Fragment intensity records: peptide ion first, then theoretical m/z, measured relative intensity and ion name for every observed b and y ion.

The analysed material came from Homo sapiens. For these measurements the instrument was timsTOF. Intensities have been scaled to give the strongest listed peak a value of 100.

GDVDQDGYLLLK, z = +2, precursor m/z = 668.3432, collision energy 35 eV
```text
260.197 = 43 y2+,
272.124 = 20 b3+,
373.281 = 61 y3+,
387.151 = 44 b4+,
486.365 = 17 y4+,
515.210 = 41 b5+,
630.237 = 36 b6+,
649.428 = 35 y5+,
687.258 = 19 b7+,
706.450 = 100 y6+,
821.477 = 77 y7+,
850.321 = 20 b8+,
949.535 = 42 y8+,
963.405 = 23 b9+,
1064.562 = 44 y9+,
1076.490 = 15 b10+,
1163.631 = 19 y10+
```

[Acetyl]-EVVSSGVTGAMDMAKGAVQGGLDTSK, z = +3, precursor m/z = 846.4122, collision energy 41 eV
```text
457.229 = 100 b4+,
544.261 = 44 b5+,
563.304 = 48 y5+,
601.283 = 32 b6+,
677.346 = 35 y7+,
739.369 = 23 y15++,
817.382 = 29 b17++,
968.977 = 26 y20++,
997.488 = 49 y21++,
1041.004 = 21 y22++,
1060.498 = 11 b11+,
1175.525 = 18 b12+
```

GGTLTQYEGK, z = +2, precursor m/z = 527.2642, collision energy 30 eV
```text
204.134 = 9 y2+,
216.098 = 5 b3+,
329.182 = 4 b4+,
333.177 = 12 y3+,
430.230 = 10 b5+,
496.240 = 7 y4+,
624.299 = 32 y5+,
721.352 = 6 b7+,
725.346 = 100 y6+,
838.430 = 12 y7+,
850.394 = 3 b8+,
907.416 = 6 b9+,
939.478 = 3 y8+
```

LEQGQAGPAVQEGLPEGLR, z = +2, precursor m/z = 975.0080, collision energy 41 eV
```text
371.193 = 10 b3+,
556.273 = 29 b5+,
571.320 = 36 y5+,
627.310 = 100 b6+,
684.331 = 29 b7+,
684.404 = 26 y6+,
741.425 = 23 y7+,
781.384 = 28 b8+,
852.421 = 40 b9+,
870.468 = 30 y8+,
951.489 = 12 b10+,
998.527 = 37 y9+,
1079.548 = 25 b11+,
1097.595 = 25 y10+,
1265.612 = 26 b13+,
1265.685 = 18 y12+,
1322.706 = 13 y13+,
1378.696 = 25 b14+,
1393.743 = 24 y14+,
1521.802 = 15 y15+
```